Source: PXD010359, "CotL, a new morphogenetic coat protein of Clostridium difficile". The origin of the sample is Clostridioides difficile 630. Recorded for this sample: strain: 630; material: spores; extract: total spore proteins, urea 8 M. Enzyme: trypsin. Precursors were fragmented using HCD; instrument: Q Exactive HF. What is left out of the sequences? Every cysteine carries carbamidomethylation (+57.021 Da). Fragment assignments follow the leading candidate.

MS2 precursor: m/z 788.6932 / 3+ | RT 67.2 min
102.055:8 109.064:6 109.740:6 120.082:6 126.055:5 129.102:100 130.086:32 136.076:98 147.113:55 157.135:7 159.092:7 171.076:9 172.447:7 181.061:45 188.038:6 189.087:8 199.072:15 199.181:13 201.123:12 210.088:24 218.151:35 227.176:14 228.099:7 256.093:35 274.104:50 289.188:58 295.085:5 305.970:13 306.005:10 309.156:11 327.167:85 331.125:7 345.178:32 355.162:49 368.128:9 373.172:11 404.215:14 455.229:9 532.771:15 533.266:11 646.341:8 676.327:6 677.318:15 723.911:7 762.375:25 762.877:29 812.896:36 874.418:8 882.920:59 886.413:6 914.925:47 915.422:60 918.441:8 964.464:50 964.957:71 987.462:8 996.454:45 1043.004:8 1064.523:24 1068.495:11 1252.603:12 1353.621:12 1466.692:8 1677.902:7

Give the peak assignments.
* 147.113 = y1
* 218.151 = y2
* 289.188 = y3
* 404.215 = y4
* 646.341 = y6
* 532.771 = y9(2+)
* 1353.621 = y12
* 677.318 = y12(2+)
* 762.375 = y14(2+)
* 812.896 = y15(2+)
* 886.413 = y16(2+)
* 914.925 = y17(2+)
* 996.454 = y18(2+)
* 274.104 = b3
* 373.172 = b4
* 129.102 = y1-18
* 130.086 = y1-17
* 201.123 = y2-17
* 882.920 = y17-64(2+)
* 199.072 = b2-18
* 256.093 = b3-18
* 355.162 = b4-18
* 102.055 = a1
* 189.087 = a2
* 345.178 = a4
* 368.128 = internal YGM[Oxidation]
* 120.082 = imm(F)
* 136.076 = imm(Y)
* 762.877 = y14(2+) isotope
* 915.422 = y17(2+) isotope

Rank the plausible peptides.
ESGVYGM[Oxidation]TGISSDFRDIEDAAK
Confidence in the match: very strong, 99%

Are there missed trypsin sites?
1 altogether: after R15.

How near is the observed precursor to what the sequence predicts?
The expected m/z is 788.6935, making the error -0.4 ppm.

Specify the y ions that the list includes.
y1, y2, y3, y4, y6, y9, y12, y14, y15, y16, y17 and y18.

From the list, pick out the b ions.
b3 and b4.